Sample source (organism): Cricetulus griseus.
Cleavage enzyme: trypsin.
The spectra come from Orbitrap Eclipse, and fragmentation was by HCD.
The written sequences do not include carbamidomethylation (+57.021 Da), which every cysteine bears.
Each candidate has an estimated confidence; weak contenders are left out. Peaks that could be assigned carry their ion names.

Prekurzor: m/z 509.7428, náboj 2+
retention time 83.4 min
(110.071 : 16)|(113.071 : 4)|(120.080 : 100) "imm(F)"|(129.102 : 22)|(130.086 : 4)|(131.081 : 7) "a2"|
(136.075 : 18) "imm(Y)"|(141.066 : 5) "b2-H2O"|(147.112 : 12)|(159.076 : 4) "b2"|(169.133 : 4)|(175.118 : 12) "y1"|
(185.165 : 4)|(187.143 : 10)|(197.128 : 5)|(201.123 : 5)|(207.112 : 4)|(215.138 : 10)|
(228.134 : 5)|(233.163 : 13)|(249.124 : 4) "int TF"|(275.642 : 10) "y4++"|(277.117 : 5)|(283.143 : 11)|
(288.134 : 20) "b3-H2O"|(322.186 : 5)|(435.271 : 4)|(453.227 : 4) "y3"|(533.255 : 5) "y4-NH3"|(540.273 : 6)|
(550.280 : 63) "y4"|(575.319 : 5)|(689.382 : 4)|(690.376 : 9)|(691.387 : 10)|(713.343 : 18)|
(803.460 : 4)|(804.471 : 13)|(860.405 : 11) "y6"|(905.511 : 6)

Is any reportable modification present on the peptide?
No, nothing to report.

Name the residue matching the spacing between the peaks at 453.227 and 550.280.
Gap: 97.053 | Match: proline (P) | Residue mass: 97.053

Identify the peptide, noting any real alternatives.
GTFYPFMR [99%]

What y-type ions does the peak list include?
y1, y3, y4 and y6.

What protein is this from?
Lysosomal alpha-glucosidase (A0A8C2QK49), residues 661 to 668 (other genes whose proteins hold it: 1).